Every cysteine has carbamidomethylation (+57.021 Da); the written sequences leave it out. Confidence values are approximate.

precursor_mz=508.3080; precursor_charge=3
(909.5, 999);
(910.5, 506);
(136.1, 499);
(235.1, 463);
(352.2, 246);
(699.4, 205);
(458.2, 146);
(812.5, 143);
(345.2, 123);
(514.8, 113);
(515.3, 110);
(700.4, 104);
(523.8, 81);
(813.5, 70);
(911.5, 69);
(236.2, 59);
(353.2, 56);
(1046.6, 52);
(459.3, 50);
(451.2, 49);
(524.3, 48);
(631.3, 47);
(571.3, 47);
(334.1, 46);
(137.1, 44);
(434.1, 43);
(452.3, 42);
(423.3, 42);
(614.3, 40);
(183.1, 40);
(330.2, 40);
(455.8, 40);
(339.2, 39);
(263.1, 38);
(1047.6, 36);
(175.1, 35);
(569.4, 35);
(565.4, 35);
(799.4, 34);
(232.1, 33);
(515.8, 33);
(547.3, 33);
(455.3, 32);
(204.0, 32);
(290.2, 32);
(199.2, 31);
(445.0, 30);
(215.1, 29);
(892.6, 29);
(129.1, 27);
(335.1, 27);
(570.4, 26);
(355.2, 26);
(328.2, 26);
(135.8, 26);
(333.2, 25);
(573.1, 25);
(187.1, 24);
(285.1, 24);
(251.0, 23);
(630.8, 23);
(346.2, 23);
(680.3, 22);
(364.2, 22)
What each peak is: 136.1 -> imm. Y | 175.1 -> y1 | 232.1 -> y2 | 235.1 -> a2 | 263.1 -> b2 | 328.2 -> y3-NH3 | 345.2 -> y3 | 364.2 -> b3 | 455.3 -> y9++ | 458.2 -> y4 | 514.8 -> y10-H2O++ | 523.8 -> y10++ | 571.3 -> y5 | 614.3 -> b5 | 630.8 -> y12++ | 680.3 -> y13++ | 699.4 -> y7 | 700.4 -> y7 isotope | 812.5 -> y8 | 813.5 -> y8 isotope | 892.6 -> y9-NH3 | 909.5 -> y9 | 910.5 -> y9 isotope | 1046.6 -> y10
Interpretation: YVTLHPLGALIIGR
Assignment confidence: 99%
Mods: none
Formula: C72H119N19O17
Error: -0.6 ppm
Explained intensity: 69%
Backbone bonds with an ion: 12 of 13
Precursor neutral mass: 1521.902 Da
Order not fixed by the main ion series: G8-A9

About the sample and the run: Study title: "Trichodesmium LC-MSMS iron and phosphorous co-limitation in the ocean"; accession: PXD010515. The sample originates from Trichodesmium erythraeum IMS101. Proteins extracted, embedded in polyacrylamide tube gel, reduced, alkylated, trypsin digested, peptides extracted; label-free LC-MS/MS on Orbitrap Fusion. Conditions of this sample: strain: IMS101. The protease used was trypsin. Acquisition was done on Orbitrap Fusion. Fragment masses are of low resolution, good to about 0.5 m/z.